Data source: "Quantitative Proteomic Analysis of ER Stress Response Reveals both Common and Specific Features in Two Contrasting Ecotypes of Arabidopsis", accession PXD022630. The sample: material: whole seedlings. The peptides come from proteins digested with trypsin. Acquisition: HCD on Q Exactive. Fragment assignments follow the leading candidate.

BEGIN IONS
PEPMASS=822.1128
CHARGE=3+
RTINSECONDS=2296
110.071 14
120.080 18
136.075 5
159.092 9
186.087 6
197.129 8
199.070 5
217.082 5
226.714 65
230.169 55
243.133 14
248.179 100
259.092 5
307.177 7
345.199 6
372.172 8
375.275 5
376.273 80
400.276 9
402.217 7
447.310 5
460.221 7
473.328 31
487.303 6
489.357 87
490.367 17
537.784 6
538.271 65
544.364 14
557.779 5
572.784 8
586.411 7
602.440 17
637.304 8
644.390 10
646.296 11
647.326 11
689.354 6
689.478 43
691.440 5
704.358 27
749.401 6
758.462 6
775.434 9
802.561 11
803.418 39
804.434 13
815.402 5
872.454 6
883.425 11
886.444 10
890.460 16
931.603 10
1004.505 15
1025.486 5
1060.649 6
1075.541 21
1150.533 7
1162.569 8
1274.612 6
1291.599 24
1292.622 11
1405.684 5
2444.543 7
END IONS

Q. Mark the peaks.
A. y1 +K[TMT6plex] (376.273); y2 +I (489.357); y3 +I (602.440); y4 +S (689.478); y5 +L (802.561); y6 +E (931.603); y7 +E (1060.649); b2 +[TMT6plex]-AV (400.276); b3 +S (487.303); b4 +C[Carbamidomethyl] (647.326); b5 +G (704.358); b6 +V (803.418); b7 +S (890.460); b8 +N (1004.505); b9 +A (1075.541); b10 +S (1162.569); b11 +E (1291.599); b7-H2O (872.454); b11-NH3 (1274.612); a6 (775.434); NA internal (186.087); SE-H2O internal (199.070); SE internal (217.082); EI internal (243.133); EE internal (259.092); EIE internal (372.172); whole tag (230.169); y2 iso1 (490.367); b6 iso1 (804.434); b11 iso1 (1292.622)

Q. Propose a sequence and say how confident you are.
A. {"[TMT6plex]-AVSC[Carbamidomethyl]GVSNASEIEELSIIK[TMT6plex]": 0.99}

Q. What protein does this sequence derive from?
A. Aspartokinase 1, chloroplastic (AK1, Q9LYU8), residues 139 to 157.

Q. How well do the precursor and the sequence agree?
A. Calc. m/z 822.1172, error -5.3 ppm.

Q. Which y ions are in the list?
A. y1, y2, y3, y4, y5, y6 and y7.